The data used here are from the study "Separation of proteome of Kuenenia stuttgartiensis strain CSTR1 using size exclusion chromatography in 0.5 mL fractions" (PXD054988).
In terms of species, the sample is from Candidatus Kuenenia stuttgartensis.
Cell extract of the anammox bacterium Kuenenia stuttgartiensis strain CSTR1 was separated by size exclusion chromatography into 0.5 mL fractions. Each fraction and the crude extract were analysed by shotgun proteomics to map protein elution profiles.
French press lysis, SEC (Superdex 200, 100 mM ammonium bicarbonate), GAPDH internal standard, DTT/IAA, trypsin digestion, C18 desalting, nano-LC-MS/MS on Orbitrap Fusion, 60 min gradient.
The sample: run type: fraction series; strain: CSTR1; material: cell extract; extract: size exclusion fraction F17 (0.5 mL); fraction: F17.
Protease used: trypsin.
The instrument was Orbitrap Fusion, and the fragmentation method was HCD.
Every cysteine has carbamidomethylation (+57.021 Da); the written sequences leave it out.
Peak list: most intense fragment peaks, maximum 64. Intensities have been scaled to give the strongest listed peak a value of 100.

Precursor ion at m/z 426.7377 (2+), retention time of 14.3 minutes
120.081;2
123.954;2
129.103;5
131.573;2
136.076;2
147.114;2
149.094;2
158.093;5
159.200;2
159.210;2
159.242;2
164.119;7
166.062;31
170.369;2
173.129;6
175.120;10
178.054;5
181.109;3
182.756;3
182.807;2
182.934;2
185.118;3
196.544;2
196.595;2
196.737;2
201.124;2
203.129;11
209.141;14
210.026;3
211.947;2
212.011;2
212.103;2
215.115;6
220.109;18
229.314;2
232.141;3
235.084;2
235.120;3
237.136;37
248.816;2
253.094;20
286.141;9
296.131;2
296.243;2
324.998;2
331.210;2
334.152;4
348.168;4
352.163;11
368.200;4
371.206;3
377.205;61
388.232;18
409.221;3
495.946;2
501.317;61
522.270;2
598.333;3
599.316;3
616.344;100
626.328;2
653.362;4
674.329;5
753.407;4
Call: VHDLGVGR
How sure: 99%
Runners-up: none
Modified residues: none
Formula: C36H61N13O11
Precursor error: -0.6 ppm
Intensity explained: 69%
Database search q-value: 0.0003
Observed mass: 851.461 Da
Fragment assignments:
120.081;2 unknown
123.954;2 unknown
129.103;5 unknown
131.573;2 unknown
136.076;2 unknown
147.114;2 unknown
149.094;2 unknown
158.093;5 y1-NH3
159.200;2 unknown
159.210;2 unknown
159.242;2 unknown
164.119;7 unknown
166.062;31 unknown
170.369;2 unknown
173.129;6 unknown
175.120;10 y1
178.054;5 unknown
181.109;3 unknown
182.756;3 unknown
182.807;2 unknown
182.934;2 unknown
185.118;3 unknown
196.544;2 unknown
196.595;2 unknown
196.737;2 unknown
201.124;2 unknown
203.129;11 unknown
209.141;14 a2
210.026;3 unknown
211.947;2 unknown
212.011;2 unknown
212.103;2 unknown
215.115;6 y2-NH3
220.109;18 unknown
229.314;2 unknown
232.141;3 y2
235.084;2 unknown
235.120;3 unknown
237.136;37 b2
248.816;2 unknown
253.094;20 int(HD)
286.141;9 int(DLG)
296.131;2 unknown
296.243;2 unknown
324.998;2 unknown
331.210;2 y3
334.152;4 b3-H2O
348.168;4 unknown
352.163;11 b3
368.200;4 y7-H2O 2+
371.206;3 y4-NH3
377.205;61 y7 2+
388.232;18 y4
409.221;3 unknown
495.946;2 unknown
501.317;61 y5
522.270;2 b5
598.333;3 y6-H2O
599.316;3 y6-NH3
616.344;100 y6
626.328;2 unknown
653.362;4 unknown
674.329;5 unknown
753.407;4 y7